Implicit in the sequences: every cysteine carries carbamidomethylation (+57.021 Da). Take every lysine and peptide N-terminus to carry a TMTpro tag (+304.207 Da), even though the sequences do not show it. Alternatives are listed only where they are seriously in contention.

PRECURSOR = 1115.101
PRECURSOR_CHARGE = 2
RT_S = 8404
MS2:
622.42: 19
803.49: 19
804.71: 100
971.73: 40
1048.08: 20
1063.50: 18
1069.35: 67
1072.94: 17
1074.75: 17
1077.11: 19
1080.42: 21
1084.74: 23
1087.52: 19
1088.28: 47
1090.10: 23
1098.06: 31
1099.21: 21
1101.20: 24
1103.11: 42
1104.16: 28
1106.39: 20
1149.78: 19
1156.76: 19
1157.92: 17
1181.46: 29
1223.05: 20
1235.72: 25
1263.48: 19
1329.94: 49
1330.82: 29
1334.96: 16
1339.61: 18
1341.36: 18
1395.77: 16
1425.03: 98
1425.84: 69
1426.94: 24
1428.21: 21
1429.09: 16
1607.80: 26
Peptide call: MLGNEICLCIVGNK [0.60] or M[Oxidation]QQDGLGVGTRNGSGK [0.10] or another sequence or form [0.30]
The fragments do not clearly separate these candidates.
Precursor neutral mass: 2228.187 Da
Assignments (top candidate): 622.42 y3; 1106.39 precursor-18^2+; 1235.72 b8; 1395.77 b9; 1607.80 b11

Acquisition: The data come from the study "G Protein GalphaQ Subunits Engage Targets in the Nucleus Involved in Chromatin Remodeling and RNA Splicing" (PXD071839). The sample material stems from Homo sapiens. Sample conditions: strain: HEK293A; material: cells; extract: streptavidin pulldown of biotinylated proteins; multiplexed conditions: Galphaq(Q209L)-TurboID, Galphaq(wild type)-TurboID, TurboID-CaaX control. Proteolysis: trypsin. For these measurements the instrument was Orbitrap Fusion and fragmentation was done by CID. Fragments were measured at unit resolution, so match them within 0.5 m/z.